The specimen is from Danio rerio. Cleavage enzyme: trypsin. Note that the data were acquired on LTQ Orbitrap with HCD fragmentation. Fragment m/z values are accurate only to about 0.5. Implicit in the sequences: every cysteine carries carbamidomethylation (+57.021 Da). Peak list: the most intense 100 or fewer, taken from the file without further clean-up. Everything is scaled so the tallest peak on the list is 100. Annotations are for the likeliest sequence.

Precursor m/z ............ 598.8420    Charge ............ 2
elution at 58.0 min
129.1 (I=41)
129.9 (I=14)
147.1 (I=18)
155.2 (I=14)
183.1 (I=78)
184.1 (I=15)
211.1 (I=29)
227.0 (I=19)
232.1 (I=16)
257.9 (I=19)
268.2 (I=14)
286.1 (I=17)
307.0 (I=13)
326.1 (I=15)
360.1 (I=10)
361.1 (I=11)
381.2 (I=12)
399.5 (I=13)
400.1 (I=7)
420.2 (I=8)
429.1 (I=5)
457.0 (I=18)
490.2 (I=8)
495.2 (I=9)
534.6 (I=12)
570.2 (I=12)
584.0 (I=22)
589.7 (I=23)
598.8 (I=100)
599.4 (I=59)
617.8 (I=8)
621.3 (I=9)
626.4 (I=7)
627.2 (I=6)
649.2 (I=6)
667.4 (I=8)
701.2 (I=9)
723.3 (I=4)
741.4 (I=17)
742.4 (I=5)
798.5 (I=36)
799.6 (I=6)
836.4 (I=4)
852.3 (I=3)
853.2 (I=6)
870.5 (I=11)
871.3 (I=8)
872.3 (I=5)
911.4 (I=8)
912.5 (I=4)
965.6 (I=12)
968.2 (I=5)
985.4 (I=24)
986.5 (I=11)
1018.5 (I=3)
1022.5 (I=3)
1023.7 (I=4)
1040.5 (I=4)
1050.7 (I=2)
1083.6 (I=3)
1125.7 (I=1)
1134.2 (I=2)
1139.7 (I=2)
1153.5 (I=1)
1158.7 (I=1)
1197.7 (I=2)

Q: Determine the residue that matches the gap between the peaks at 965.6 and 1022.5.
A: Peak-to-peak difference 56.9; matches glycine (G), residue mass 57.0.

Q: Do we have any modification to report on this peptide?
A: Yes. Modification list: acetylation on the N-terminus.

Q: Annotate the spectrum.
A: y2 +GR (232.1), y3 +E (361.1), y7 (701.2), y8 +P (798.5), y9 +L (911.4), y10(2+) +R (534.6), b2 +(ac)-SR (286.1), b8 (836.4), b9 +E (965.6), b10 +G (1022.5), y6-18 (626.4), y10-17 (1050.7), b2-18 (268.2), b3-18 (381.2), b6-17 (649.2), precursor-18(2+) (589.7), y8 13C (799.6), y9 13C (912.5)

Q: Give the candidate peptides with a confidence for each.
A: (ac)-SRLPGIVAEGR
Estimated confidence: highly likely, 85%

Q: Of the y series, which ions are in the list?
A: y2, y3, y7, y8, y9 and y10.